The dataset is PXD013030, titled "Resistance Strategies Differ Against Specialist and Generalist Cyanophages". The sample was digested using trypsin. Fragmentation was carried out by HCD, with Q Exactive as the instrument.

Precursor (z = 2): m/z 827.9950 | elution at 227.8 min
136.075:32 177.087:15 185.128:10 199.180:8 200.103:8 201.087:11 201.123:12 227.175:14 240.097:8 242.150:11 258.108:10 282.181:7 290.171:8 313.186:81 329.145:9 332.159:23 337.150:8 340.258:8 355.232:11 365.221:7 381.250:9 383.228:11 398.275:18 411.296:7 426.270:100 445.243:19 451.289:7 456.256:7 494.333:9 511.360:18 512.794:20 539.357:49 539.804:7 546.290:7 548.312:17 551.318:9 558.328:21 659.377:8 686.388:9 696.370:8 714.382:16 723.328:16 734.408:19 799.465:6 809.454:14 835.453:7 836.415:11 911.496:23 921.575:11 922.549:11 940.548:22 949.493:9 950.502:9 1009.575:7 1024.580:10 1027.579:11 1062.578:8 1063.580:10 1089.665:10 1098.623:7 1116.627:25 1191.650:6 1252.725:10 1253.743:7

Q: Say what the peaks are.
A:
b4: 426.270
b3: 313.186
b5: 539.357
Y immonium: 136.075
y11: 1116.627
internal PAY: 332.159
internal PAYLL: 558.328
internal PAYL: 445.243
y7: 734.408
a4: 398.275
a5: 511.360
y5-H2O: 548.312
y2: 177.087
internal LI: 227.175
internal LS: 201.123
internal QLI: 355.232
b9: 921.575
internal PLAT: 383.228
internal QL: 242.150
b2: 185.128
b11: 1089.665
b12: 1252.725
internal PLATPA: 551.318
internal LI-CO: 199.180
internal AQ: 200.103
y3: 290.171
internal PLA: 282.181
y8: 835.453
y11-H2O: 1098.623

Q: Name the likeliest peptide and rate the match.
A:
#1 IAQLIPLATPAYLLSA | near certain